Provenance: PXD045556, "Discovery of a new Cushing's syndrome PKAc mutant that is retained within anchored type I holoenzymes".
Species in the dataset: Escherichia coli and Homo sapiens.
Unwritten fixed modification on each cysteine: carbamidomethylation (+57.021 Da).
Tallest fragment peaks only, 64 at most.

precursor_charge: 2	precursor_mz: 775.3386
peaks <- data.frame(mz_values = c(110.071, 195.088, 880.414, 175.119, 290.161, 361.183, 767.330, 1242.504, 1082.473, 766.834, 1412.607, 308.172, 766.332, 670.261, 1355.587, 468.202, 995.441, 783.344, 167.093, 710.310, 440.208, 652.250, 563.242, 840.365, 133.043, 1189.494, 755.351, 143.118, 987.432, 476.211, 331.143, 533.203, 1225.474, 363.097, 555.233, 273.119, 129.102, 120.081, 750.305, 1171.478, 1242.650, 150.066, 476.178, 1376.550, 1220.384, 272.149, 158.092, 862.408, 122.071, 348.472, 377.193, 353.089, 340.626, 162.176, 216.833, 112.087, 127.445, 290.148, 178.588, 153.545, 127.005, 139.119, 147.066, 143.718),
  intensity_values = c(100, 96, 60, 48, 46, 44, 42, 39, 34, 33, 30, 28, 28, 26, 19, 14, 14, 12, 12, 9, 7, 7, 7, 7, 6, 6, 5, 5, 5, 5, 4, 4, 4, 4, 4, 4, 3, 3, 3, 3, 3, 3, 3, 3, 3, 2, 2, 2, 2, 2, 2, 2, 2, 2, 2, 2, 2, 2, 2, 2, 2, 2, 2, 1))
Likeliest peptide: HGLCSDLGFSDADR
Assignment confidence: 99%
Molecular formula: C63H96N20O24S
Calculated mass: 1548.6627 Da
Share of listed intensity explained: 94%
Backbone bonds with an ion: 13 of 13
Assigned peaks:
- 110.071: imm H
- 195.088: b2
- 880.414: y8
- 175.119: y1
- 290.161: b3-H2O
- 361.183: y3
- 767.330: y7
- 1242.504: y11
- 1082.473: y10
- 766.834: prec-H2O++ isotope
- 1412.607: y13
- 308.172: b3
- 766.332: prec-H2O++
- 670.261: b6
- 1355.587: y12
- 468.202: b4
- 995.441: y9
- 783.344: b7
- 167.093: a2
- 710.310: y6
- 440.208: a4
- 652.250: b6-H2O
- 563.242: y5
- 840.365: b8
- 133.043: imm C(cam)
- 1189.494: b11
- 755.351: a7
- 987.432: b9
- 476.211: y4
- 331.143: int(GLC)
- 1225.474: y11-NH3
- 363.097: int(CSD)
- 555.233: b5
- 273.119: y2-NH3
- 120.081: imm F
- 750.305: y7-NH3
- 1171.478: b11-H2O
- 476.178: int(LCSD)
- 158.092: y1-NH3
- 862.408: y8-H2O
- 112.087: imm R-NH3
- 290.148: y2